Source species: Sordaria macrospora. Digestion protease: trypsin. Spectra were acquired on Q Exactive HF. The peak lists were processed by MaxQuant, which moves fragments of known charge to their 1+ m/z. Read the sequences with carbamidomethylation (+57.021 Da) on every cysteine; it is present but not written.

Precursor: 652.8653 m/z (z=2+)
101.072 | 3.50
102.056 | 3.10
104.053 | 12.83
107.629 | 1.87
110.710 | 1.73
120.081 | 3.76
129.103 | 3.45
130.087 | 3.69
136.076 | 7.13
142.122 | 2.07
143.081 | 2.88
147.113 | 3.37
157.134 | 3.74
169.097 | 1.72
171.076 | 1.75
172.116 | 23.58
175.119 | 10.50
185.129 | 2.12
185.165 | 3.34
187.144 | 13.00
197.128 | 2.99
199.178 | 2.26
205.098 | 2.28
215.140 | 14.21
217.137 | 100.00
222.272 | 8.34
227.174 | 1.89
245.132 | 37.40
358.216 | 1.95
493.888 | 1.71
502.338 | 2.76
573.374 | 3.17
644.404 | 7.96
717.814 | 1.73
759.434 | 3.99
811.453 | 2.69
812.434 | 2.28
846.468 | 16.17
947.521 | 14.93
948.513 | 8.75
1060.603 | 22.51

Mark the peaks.
175.119 y1 +R | 502.338 y4 +TIL | 573.374 y5 +A | 644.404 y6 +A | 759.434 y7 +D | 846.468 y8 +S | 947.521 y9 +T | 1060.603 y10 +L | 245.132 b2 +MI | 358.216 b3 +L | 217.137 a2 | 143.081 internal AA | 187.144 internal LT-CO | 197.128 internal LT-H2O | 215.140 internal LT | 227.174 internal IL | 104.053 imm M

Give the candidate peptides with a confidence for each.
MILTSDAATILR, probability 99%